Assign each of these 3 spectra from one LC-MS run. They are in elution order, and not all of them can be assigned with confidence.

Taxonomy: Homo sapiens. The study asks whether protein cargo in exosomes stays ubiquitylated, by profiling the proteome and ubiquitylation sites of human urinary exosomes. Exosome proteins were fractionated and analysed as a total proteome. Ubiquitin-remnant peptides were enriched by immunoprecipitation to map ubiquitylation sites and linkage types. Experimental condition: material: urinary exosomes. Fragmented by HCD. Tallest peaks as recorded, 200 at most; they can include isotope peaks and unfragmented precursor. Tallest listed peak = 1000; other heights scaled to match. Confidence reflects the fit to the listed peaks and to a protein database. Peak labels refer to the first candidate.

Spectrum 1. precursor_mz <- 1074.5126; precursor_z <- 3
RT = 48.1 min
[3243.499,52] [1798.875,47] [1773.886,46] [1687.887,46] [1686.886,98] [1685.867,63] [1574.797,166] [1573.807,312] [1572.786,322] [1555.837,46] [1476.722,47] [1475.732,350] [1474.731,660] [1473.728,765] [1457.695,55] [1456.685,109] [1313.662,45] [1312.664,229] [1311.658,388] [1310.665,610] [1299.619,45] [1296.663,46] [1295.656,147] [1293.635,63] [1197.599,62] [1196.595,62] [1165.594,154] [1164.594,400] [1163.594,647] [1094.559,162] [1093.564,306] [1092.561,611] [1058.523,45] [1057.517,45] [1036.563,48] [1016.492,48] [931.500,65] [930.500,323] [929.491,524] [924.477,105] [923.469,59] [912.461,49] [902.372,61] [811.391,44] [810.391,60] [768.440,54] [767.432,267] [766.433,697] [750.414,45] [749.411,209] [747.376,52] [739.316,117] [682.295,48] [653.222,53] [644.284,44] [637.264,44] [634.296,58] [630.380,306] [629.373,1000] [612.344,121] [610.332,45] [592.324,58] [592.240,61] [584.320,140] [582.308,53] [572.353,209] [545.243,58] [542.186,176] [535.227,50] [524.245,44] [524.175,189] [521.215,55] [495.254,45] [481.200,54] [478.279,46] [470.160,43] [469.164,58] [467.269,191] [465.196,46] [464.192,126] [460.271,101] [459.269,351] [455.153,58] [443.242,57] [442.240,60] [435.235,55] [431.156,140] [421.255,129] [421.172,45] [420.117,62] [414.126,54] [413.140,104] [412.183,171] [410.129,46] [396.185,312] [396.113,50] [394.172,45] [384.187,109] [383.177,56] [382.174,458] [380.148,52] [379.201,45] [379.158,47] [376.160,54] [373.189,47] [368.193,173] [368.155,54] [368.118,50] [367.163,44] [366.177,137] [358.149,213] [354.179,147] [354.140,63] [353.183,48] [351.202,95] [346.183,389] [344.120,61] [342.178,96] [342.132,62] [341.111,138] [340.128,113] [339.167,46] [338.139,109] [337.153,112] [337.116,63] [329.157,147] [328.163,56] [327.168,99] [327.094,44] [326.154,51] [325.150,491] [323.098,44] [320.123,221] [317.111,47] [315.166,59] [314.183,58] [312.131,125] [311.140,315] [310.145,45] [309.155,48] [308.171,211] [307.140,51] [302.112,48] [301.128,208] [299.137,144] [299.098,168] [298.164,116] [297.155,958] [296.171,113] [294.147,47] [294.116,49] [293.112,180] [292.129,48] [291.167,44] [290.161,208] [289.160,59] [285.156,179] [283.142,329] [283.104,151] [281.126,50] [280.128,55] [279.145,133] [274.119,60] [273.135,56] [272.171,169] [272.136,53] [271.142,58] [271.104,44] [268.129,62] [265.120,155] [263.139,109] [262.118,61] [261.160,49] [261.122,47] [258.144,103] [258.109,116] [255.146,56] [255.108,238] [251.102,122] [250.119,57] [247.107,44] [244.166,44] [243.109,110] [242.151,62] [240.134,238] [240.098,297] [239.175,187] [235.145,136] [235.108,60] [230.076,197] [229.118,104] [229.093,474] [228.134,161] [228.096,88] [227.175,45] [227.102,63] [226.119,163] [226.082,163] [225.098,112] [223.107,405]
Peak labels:
mz,ion
289.160,y2
346.183,y3
459.269,y4
572.353,y5
629.373,y6
766.433,y7
929.491,y8
1092.561,y9
1163.594,y10
582.308,y10²⁺
1310.665,y11
1473.728,y12
1572.786,y13
1685.867,y14
1058.523,y18²⁺
228.134,b3
342.178,b4
272.136,y2-NH3
329.157,y3-NH3
442.240,y4-NH3
612.344,y6-NH3
749.411,y7-NH3
912.461,y8-NH3
1293.635,y11-NH3
1456.685,y12-NH3
325.150,b4-NH3
382.174,b5-NH3
495.254,b6-NH3
314.183,a4
223.107,SY-CO internal
227.175,LL internal
229.093,GNG internal
230.076,ND internal
235.108,AY internal
235.145,VY-CO internal
240.098,EQ-H2O internal
240.134,GLS-H2O internal
243.109,QN internal
251.102,SY internal
258.109,EQ internal
258.144,GLS internal
263.139,VY internal
265.120,YE-CO internal
271.142,VGN internal
273.135,YH-CO internal
283.142,YF-CO internal
285.156,NGL internal
293.112,YE internal
297.155,NSL-H2O internal
299.098,DNS-H2O internal
301.128,YH internal
308.171,HGL internal
311.140,YF internal
315.166,NSL internal
317.111,DNS internal
328.163,VGNG internal
344.120,NDN internal
358.149,YHG internal
380.148,SYE internal
421.172,YEQ internal
421.255,HGLL internal
431.156,NDNS internal
464.192,YYH internal
521.215,YYHG internal
535.227,AYYH internal
545.243,YFAY internal
294.116,YE internal M+1
326.154,b4-NH3 M+1
383.177,b5-NH3 M+1
460.271,y4 M+1
465.196,YYH internal M+1
630.380,y6 M+1
750.414,y7-NH3 M+1
767.432,y7 M+1
768.440,y7 M+2
930.500,y8 M+1
931.500,y8 M+2
1093.564,y9 M+1
1094.559,y9 M+2
1164.594,y10 M+1
1165.594,y10 M+2
1311.658,y11 M+1
1312.664,y11 M+2
1313.662,y11 M+3
1457.695,y12-NH3 M+1
1474.731,y12 M+1
1475.732,y12 M+2
Sequence: AVGNGLSSYEQNDNSLVYFAYYHGLLGNR
Estimated confidence: secure

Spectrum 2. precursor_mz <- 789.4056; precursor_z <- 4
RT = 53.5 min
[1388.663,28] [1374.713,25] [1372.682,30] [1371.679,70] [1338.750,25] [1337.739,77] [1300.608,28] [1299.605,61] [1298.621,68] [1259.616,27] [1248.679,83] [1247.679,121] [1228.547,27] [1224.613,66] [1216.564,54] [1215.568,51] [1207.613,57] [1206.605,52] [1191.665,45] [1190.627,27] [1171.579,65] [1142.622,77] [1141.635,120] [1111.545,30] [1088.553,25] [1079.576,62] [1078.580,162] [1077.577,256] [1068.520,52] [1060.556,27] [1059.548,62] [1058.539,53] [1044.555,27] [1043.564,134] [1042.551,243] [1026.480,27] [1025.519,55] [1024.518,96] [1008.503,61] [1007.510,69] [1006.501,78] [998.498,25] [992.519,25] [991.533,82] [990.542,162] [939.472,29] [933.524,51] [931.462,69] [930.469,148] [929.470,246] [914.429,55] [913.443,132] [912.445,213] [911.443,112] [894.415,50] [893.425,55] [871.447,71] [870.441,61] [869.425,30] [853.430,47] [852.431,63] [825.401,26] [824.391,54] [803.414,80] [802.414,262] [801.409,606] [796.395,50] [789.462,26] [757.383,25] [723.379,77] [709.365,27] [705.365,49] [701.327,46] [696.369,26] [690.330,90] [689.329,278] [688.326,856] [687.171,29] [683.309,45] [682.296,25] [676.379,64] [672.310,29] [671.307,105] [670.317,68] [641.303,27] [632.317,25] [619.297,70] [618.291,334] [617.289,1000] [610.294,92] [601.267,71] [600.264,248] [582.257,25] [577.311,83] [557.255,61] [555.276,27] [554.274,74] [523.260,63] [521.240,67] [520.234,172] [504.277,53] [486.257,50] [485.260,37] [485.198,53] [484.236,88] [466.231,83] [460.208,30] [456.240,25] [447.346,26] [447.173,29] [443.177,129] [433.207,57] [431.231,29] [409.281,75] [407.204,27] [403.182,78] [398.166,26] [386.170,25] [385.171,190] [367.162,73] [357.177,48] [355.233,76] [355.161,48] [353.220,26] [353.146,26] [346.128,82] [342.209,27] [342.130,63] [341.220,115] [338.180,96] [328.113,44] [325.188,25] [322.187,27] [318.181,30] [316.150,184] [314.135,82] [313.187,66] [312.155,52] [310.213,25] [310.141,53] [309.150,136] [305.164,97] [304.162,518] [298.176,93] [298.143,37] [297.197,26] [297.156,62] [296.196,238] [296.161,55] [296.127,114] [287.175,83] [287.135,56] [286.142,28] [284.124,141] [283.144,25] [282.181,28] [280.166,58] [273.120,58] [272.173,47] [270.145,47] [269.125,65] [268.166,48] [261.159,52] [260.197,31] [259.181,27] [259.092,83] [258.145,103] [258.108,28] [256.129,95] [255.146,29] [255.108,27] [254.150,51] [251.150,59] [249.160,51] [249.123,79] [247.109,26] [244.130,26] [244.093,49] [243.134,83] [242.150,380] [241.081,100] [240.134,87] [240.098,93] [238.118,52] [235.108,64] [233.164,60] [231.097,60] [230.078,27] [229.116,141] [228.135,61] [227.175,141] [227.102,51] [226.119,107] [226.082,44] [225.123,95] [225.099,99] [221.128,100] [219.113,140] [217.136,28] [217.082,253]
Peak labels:
mz,ion
304.162,y2
433.207,y3
520.234,y4
617.289,y5
309.150,y5²⁺
688.326,y6
801.409,y7
929.470,y8
1042.551,y9
1141.635,y10
1337.739,y12
316.150,b3
403.182,b4
1024.518,b10
1111.545,b11
1224.613,b12
1371.679,b13
287.135,y2-NH3
600.264,y5-NH3
671.307,y6-NH3
912.445,y8-NH3
298.143,b3-H2O
385.171,b4-H2O
484.236,b5-H2O
869.425,b9-H2O
1006.501,b10-H2O
1206.605,b12-H2O
998.498,b19-H2O²⁺
217.082,SE internal
225.099,HS internal
229.116,LD internal
231.097,ET internal
233.164,LF-CO internal
235.108,FS internal
238.118,APS-H2O internal
240.134,SVA-H2O internal
241.081,EE-H2O internal
242.150,LQ internal
251.150,IH internal
255.108,ANS-H2O internal
256.129,APS internal
258.145,SVA internal
259.092,EE internal
261.159,LF internal
273.120,ANS internal
280.166,TPV-H2O internal
282.181,LAP internal
296.127,PSE-H2O internal
296.196,PVV internal
298.176,TPV internal
313.187,QLA internal
314.135,PSE internal
338.180,SIH internal
341.220,VLQ internal
355.233,LQL internal
409.281,PVVL internal
443.177,PSEE internal
447.173,SEET internal
297.197,PVV internal M+1
305.164,y2 M+1
521.240,y4 M+1
601.267,y5-NH3 M+1
618.291,y5 M+1
619.297,y5 M+2
672.310,y6-NH3 M+1
689.329,y6 M+1
690.330,y6 M+2
802.414,y7 M+1
803.414,y7 M+2
913.443,y8-NH3 M+1
930.469,y8 M+1
1007.510,b10-H2O M+1
1025.519,b10 M+1
1207.613,b12-H2O M+1
1338.750,y12 M+1
1372.682,b13 M+1
Sequence: SLDSVANSIHSLFSEETPVVLQLAPSEER
Estimated confidence: secure

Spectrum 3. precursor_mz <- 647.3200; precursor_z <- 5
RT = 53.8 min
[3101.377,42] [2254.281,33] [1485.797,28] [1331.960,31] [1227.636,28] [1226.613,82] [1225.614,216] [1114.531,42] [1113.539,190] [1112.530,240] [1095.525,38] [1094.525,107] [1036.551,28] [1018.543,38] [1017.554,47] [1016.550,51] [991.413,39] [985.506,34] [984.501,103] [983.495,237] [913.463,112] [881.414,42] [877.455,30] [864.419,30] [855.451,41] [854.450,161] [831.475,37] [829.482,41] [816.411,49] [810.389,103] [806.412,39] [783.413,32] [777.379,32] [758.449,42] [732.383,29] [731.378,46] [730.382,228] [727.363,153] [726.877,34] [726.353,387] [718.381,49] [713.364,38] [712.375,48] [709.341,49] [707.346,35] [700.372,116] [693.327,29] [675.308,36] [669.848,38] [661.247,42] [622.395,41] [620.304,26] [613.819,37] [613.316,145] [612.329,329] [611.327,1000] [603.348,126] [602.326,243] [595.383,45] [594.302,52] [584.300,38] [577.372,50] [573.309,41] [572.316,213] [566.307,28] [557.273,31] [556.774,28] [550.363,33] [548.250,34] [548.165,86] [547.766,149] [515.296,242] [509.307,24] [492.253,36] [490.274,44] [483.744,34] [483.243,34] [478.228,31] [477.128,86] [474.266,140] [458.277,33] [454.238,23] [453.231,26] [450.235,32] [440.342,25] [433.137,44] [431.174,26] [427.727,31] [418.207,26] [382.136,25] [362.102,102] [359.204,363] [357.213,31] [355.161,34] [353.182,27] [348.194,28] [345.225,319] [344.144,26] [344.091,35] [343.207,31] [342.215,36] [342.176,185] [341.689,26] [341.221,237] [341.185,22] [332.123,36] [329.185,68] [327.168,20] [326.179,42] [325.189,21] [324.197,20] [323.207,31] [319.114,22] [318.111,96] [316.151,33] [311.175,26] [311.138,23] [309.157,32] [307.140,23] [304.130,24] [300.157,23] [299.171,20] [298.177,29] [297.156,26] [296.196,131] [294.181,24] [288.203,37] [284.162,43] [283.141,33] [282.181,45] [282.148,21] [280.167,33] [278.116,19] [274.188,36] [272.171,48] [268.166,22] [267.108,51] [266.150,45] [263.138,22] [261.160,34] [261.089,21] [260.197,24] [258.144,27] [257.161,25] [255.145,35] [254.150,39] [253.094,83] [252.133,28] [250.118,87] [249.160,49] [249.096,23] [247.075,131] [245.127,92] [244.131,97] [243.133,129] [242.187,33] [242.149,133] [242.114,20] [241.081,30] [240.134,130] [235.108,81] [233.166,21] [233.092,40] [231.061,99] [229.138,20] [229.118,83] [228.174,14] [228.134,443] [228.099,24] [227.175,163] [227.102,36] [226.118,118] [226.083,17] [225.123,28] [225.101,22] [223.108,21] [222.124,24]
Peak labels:
mz,ion
274.188,y2
345.225,y3
474.266,y4
611.327,y5
726.353,y6
854.450,y7
427.727,y7²⁺
983.495,y8
492.253,y8²⁺
1112.530,y9
556.774,y9²⁺
1225.614,y10
613.316,y10²⁺
669.848,y11²⁺
726.877,y12²⁺
783.413,y13²⁺
316.151,b3
431.174,b4
257.161,y2-NH3
594.302,y5-NH3
297.156,y5-H2O²⁺
355.161,y6-NH3²⁺
483.243,y8-H2O²⁺
483.744,y8-NH3²⁺
1094.525,y9-H2O
547.766,y9-H2O²⁺
548.250,y9-NH3²⁺
881.414,b16-H2O²⁺
300.157,DAL internal
318.111,MDA internal
329.185,SQL internal
341.221,LIN internal
344.144,LDD internal
357.213,LKD internal
362.102,DDM internal
382.136,DHE internal
433.137,DMDA internal
477.128,DDMD internal
478.228,KDSF internal
319.114,MDA internal M+1
557.273,y9²⁺ M+1
612.329,y5 M+1
613.819,y10²⁺ M+1
855.451,y7 M+1
984.501,y8 M+1
985.506,y8 M+2
1095.525,y9-H2O M+1
1113.539,y9 M+1
1226.613,y10 M+1
Sequence: SLDDMDALKDSFSQLINLLEEKDHEAVR picked at isotope +1
Estimated confidence: uncertain
Close rivals: SLDDMDALKDSFSQ(+0.98)LINLLEEKDHEAVR - uncertain
A deamidated peptide is hard to tell from a heavier isotope of the unmodified one.